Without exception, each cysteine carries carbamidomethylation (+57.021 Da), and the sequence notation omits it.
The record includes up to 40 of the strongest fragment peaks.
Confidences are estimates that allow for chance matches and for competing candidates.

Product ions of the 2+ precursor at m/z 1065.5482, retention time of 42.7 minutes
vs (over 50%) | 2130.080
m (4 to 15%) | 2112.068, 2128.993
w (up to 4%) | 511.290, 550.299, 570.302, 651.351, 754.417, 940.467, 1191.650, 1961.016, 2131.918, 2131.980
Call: EGLHLTPEEIYSVNNSSLK
Match probability: 0.60
Measured neutral mass: 2129.082 Da
Annotated peaks:
- b5, 550.299
- b6, 651.351
- precursor, 2130.080

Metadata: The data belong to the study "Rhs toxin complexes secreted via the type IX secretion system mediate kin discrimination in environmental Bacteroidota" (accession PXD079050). The analysed material came from Chryseobacterium nematophagum. Sample conditions: material: culture supernatant (secreted proteins); time: overnight culture; extract: TCA precipitation. Protein cleavage by trypsin. The mass spectrometer used for acquisition was timsTOF HT.